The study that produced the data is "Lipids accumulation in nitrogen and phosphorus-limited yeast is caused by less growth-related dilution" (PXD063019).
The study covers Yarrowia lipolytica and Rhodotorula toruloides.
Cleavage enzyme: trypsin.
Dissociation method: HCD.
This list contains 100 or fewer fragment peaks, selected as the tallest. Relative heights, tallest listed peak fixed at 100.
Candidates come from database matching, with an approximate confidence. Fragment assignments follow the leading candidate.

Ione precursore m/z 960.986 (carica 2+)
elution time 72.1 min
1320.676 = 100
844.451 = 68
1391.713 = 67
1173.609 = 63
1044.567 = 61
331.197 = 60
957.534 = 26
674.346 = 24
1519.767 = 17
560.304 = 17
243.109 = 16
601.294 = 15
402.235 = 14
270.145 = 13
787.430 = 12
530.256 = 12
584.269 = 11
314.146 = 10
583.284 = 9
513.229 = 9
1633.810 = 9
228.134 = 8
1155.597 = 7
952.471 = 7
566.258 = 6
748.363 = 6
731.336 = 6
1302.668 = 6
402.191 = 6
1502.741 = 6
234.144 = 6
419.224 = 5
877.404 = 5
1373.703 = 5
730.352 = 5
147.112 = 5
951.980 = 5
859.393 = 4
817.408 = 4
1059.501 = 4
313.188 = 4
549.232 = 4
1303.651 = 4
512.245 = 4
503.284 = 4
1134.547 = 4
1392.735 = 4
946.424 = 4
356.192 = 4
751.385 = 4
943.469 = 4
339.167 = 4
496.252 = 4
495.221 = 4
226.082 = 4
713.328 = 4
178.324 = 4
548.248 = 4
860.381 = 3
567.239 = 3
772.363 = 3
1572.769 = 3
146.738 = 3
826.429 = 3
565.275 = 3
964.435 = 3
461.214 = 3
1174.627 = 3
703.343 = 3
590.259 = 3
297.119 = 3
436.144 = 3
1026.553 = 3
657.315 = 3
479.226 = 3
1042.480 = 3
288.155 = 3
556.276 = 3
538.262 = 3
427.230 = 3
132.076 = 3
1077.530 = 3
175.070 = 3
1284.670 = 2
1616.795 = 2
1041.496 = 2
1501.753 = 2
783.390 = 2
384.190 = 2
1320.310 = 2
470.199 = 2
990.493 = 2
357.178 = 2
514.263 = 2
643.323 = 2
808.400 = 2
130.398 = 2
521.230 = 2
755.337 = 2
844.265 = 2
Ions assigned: y1 +K 147.112, y2 +S 234.144, y3 +P 331.197, y4 +A 402.235, y5 +T 503.284, y6 +G 560.304, y7 +N 674.346, y8 +L 787.430, y9 +G 844.451, y10 +L 957.534, y11 +S 1044.567, y12 +E 1173.609, y13 +F 1320.676, y14 +A 1391.713, y16 +NQ 1633.810, y16²⁺ 817.408, b2 +SS 175.070, b3 +I 288.155, b5 +NQ 530.256, b6 +A 601.294, b7 +F 748.363, b8 +E 877.404, b9 +S 964.435, b10 +L 1077.530, b11 +G 1134.547, y3-H2O 313.188, y7-NH3 657.315, y11-H2O 1026.553, y12-H2O 1155.597, y13-H2O 1302.668, y13-NH3 1303.651, y14-H2O 1373.703, y15-H2O²⁺ 751.385, y16-NH3 1616.795, y16-H2O²⁺ 808.400, b3-H2O 270.145, b4-H2O 384.190, b5-H2O 512.245, b5-NH3 513.229, b6-H2O 583.284, b6-NH3 584.269, b7-H2O 730.352, b7-NH3 731.336, b8-H2O 859.393, b8-NH3 860.381, b9-H2O 946.424, b10-H2O 1059.501, b16-H2O 1572.769, precursor-H2O²⁺ 951.980, precursor-NH3²⁺ 952.471, IN internal 228.134, NQ internal 243.109, NQA internal 314.146, INQ internal 356.192, TAPS internal 357.178, INQA internal 427.230, NQAF internal 461.214
Proposed sequence: SSINQAFESLGLNGTAPSK [99%]
Theoretical neutral mass: 1919.9589 Da
Share of listed intensity explained: 83%
Backbone bonds with an ion: 16 of 18
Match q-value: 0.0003
Protein match: ornithine aminotransferase (FGENESH: predicted gene_6.511, A0A0K3CFI5)
Neutral mass: 1919.957 Da
Stretches of unproven order: N4-Q5